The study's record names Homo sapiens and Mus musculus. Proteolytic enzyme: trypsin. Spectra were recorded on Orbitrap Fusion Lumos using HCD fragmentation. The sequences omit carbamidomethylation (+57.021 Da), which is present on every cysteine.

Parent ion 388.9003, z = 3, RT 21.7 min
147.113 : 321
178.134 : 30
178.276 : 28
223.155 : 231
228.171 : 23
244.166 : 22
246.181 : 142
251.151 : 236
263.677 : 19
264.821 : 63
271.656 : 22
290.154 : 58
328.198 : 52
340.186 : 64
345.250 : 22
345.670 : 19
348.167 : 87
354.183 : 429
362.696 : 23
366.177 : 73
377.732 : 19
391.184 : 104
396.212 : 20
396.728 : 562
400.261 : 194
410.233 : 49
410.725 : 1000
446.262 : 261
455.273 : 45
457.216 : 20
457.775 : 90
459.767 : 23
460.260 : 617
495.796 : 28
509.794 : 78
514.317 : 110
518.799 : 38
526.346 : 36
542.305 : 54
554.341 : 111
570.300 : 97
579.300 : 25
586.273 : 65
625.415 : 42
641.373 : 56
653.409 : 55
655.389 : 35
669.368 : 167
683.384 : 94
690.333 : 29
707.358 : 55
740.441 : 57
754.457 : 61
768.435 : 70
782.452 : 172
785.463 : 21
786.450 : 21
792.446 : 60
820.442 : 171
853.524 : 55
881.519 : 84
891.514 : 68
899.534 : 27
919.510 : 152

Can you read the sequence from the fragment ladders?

Precursor at m/z 388.9003 and 3+, hence neutral mass 1163.679 Da.

y ladder, starting at 19.018 for water plus a proton, read from the C-terminus:
y1 147.113: +128.095 = K
y2 246.181: +99.068 = V
y3 345.250: +99.069 = V
End of the y ladder to MH+: 819.44 = a gap, not read here

b ions in order from the N-terminus, measured from a proton (1.007):
b2 251.151: +250.144 = a gap that fits H + L/I (order open)
b3 366.177: +115.026 = D
b5 579.300: +213.123 = a gap that fits G + R, or N + V (order open)
b6 707.358: +128.058 = Q
b7 820.442: +113.084 = L/I
b8 919.510: +99.068 = V
Step from the final b ion to the whole peptide (MH+ - H2O): 227.17 = a gap that fits K + V (order open)

Result: {250.144}D{213.123}QLVVK, incomplete where a mass is shown. Mass does not tell L from I, so L stands for either.

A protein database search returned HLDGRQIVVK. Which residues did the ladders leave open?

250.144: HL, 250.143 by calculation
213.123: GR, 213.123 by calculation
Its calculated mass is 1163.677 Da, and the precursor gives 1163.679.

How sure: high, 99%
Assignments:
147.113 y1+
246.181 y2+
345.250 y3+
400.261 y7++
457.775 y8++
514.317 y9++
251.151 b2+
366.177 b3+
579.300 b5+
290.154 b5++
707.358 b6+
354.183 b6++
820.442 b7+
410.725 b7++
919.510 b8+
460.260 b8++
509.794 b9++
228.171 y2-H2O+
348.167 b3-H2O+
690.333 b6-NH3+
345.670 b6-NH3++
223.155 a2+
792.446 a7+
891.514 a8+
455.273 internal-GRQI
457.216 internal-DGRQ